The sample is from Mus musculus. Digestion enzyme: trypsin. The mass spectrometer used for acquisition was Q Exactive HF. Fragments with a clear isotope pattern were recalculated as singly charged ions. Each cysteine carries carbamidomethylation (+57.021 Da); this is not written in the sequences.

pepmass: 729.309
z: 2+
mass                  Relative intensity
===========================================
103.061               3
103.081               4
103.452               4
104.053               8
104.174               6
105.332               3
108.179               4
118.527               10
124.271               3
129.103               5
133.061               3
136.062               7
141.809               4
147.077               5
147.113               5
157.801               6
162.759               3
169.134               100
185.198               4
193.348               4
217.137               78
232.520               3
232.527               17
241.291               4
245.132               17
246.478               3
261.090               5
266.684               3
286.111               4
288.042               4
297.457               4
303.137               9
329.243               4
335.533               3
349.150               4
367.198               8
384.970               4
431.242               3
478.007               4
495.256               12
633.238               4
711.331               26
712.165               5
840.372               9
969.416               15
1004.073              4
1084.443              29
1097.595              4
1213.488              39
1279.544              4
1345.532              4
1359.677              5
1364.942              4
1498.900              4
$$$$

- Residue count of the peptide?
  The peptide has 12 residues.

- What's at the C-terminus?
  Lysine, written K.

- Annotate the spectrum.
  147.113  y1 +K
367.198  y3 +GY
495.256  y4 +Q
711.331  y6 +TD
840.372  y7 +E
969.416  y8 +E
1084.443  y9 +D
1213.488  y10 +E
245.132  b2 +LM
129.103  y1-18
217.137  a2
261.090  internal-ME
349.150  internal-QGY
104.053  imm(M)

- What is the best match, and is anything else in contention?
  LMEDEETDQGYK
Confidence: confident
Competing matches: n/a

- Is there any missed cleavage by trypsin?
  There are none.

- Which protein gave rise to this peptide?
  Coilin (Coil, Q5SU73), residues 116 to 127.

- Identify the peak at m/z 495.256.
  The ion observed at m/z 495.256 is y4. It represents the last 4 residues (QGYK), charge 1+.

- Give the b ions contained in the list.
  b2.